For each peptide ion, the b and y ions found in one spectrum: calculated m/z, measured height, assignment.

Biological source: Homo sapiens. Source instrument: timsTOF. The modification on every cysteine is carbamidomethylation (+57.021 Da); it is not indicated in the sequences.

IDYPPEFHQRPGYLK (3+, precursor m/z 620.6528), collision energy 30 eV
734.888=100% [y(12)^2]
873.934=98% [y(14)^2]
686.362=77% [y(11)^2]
480.282=74% [y(4)]
637.836=64% [y(10)^2]
423.260=62% [y(3)]
998.553=57% [y(8)]
1145.621=57% [y(9)]
862.398=55% [b(7)]
816.420=48% [y(13)^2]
733.436=45% [y(6)]
861.494=39% [y(7)]
577.334=38% [y(5)]
586.287=20% [b(5)]
392.182=19% [b(3)]

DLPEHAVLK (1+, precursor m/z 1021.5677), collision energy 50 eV
762.378=100% [b(7)]
906.541=70% [y(8)]
663.310=62% [b(6)]
875.462=56% [b(8)]
696.404=50% [y(6)]
793.457=43% [y(7)]
567.361=29% [y(5)]
592.273=8% [b(5)]

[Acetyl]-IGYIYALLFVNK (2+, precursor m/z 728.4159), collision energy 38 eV
723.371=100% [b(6)]
620.377=77% [y(5)]
489.271=30% [b(4)]
507.293=28% [y(4)]
733.461=26% [y(6)]
836.455=16% [b(7)]

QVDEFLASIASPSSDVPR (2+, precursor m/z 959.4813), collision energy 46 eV
803.393=100% [b(7)]
757.384=82% [y(7)]
371.240=57% [y(3)]
1115.569=53% [y(11)]
732.356=48% [b(6)]
343.161=45% [b(3)]
1028.537=36% [y(10)]
890.425=35% [b(8)]
915.453=25% [y(9)]
1186.606=24% [y(12)]
1299.690=19% [y(13)]
844.416=10% [y(8)]
573.299=7% [y(5)]

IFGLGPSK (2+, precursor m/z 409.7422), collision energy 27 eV
501.303=100% [y(5)]
388.219=88% [y(4)]
705.393=57% [y(7)]
331.198=47% [y(3)]
558.325=42% [y(6)]

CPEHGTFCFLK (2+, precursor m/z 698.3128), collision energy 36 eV
387.133=100% [b(3)]
1138.535=85% [y(9)]
258.091=84% [b(2)]
815.412=64% [y(6)]
524.192=61% [b(4)]
714.364=57% [y(5)]
1009.492=50% [y(8)]
829.330=48% [b(7)]
1249.513=44% [b(10)]
872.433=32% [y(7)]

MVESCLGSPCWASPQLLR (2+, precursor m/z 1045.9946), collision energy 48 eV
626.398=100% [y(5)]
777.327=48% [b(7)]
288.203=39% [y(2)]
713.430=39% [y(6)]
231.116=39% [b(2)]
864.359=37% [b(8)]
720.305=37% [b(6)]
970.547=35% [y(8)]
529.346=35% [y(4)]
607.221=34% [b(5)]
784.468=33% [y(7)]
401.287=30% [y(3)]
1307.522=30% [b(11)]
1130.578=23% [y(9)]
1314.662=22% [y(11)]
1371.684=21% [y(12)]
447.191=19% [b(4)]
360.159=15% [b(3)]
1227.630=13% [y(10)]

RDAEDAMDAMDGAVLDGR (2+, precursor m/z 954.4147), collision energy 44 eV
687.378=100% [y(7)]
232.140=93% [y(2)]
1004.483=89% [y(10)]
1221.451=86% [b(11)]
789.320=51% [b(7)]
472.215=37% [b(4)]
559.320=10% [y(5)]

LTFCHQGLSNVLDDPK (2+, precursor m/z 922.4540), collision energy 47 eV
244.166=100% [y(2)]
1000.531=71% [y(9)]
844.377=65% [b(7)]
1185.611=27% [y(11)]
1057.552=11% [y(10)]

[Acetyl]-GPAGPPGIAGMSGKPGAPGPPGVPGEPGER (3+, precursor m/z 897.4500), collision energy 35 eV
897.454=100% [b(21)^2]
897.442=69% [y(9)]
817.420=52% [b(10)]
304.162=38% [y(2)]
1091.548=32% [y(11)]
760.399=31% [b(9)]
1086.547=25% [y(24)^2]
1194.094=19% [b(28)^2]
1258.616=19% [b(29)^2]